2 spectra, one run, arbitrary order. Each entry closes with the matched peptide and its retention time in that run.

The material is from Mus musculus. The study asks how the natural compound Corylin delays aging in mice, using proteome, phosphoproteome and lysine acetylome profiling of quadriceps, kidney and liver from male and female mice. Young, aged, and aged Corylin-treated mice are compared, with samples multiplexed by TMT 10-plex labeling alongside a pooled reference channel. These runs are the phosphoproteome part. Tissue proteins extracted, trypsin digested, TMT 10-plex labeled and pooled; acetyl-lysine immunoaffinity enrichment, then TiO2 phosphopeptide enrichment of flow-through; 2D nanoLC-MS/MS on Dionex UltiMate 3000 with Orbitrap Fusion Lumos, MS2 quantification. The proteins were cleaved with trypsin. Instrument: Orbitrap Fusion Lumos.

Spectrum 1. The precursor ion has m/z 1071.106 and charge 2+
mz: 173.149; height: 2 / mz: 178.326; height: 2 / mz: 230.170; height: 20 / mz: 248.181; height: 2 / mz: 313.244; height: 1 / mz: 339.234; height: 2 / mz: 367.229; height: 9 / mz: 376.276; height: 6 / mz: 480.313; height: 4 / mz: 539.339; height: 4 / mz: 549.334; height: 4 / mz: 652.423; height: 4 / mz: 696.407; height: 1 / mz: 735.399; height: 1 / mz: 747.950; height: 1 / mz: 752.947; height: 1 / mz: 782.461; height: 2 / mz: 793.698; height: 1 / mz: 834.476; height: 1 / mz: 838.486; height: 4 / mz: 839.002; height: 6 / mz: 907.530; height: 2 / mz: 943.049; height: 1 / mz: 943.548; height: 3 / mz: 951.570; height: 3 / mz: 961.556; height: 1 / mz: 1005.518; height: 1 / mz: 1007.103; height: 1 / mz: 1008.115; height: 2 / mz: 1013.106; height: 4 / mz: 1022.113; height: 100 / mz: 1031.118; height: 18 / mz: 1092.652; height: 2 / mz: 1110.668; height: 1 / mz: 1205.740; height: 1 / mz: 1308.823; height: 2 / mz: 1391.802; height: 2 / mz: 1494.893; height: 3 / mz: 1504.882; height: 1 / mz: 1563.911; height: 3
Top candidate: [+229.1629]-HIS[+79.9663]GEK[+229.1629]LGELYK[+229.1629]
Confidence: confident, 99%
Peaks accounted for: prec-H3PO4(2+) 1022.113, tag ion 230.170, b1 367.229, y1 376.276, y11-H3PO4(2+) 839.002, b3-H3PO4 549.334, b2 480.313, y2 539.339, y5 838.486, y3 652.423, y10-H3PO4 1563.911, y9 1494.893, y6 951.570, a1 339.234, y10-H3PO4(2+) 782.461, y7 1308.823, b6-H3PO4 1092.652, b9-H3PO4 1391.802, b5-H3PO4 735.399, b10-H3PO4(2+) 752.947, b11-H3PO4(2+) 834.476, b10-H3PO4 1504.882, b9-H3PO4(2+) 696.407, b7-H3PO4 1205.740, y9(2+) 747.950
Retention time: 52.9 min

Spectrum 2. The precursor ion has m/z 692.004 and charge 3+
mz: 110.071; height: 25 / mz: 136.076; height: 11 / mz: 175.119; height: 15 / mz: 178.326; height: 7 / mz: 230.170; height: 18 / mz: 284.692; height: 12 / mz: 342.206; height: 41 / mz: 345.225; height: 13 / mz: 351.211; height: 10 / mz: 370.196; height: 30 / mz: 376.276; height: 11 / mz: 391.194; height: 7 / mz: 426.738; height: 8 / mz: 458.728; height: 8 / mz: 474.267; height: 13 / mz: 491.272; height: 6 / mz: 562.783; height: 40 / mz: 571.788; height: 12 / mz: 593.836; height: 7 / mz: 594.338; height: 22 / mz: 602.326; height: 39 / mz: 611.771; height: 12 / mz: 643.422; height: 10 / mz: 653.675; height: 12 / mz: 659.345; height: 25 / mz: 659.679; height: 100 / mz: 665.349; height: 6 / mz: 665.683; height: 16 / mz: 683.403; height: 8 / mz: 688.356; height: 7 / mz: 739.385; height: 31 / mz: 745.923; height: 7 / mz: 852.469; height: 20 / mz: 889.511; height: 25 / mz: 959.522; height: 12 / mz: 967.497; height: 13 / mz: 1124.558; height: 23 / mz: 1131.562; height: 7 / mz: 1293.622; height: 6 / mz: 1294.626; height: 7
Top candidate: [+229.1629]-RLS[+79.9663]DYYDIHQEIGR
Confidence: confident, 99%
Peaks accounted for: b4-H3PO4(2+) 342.206, b7-H3PO4(2+) 562.783, y5 602.326, y6 739.385, y6(2+) 370.196, prec-H3PO4(3+) 659.345, imm(H) 110.071, b7-H3PO4 1124.558, y7 852.469, tag ion 230.170, y1 175.119, y4 474.267, y8 967.497, y3 345.225, b3-H3PO4(2+) 284.692, b7(2+) 611.771, imm(Y) 136.076, y7(2+) 426.738, b4-H3PO4 683.403, b4(2+) 391.194, y10+i 1294.626, y10 1293.622
Retention time: 52.4 min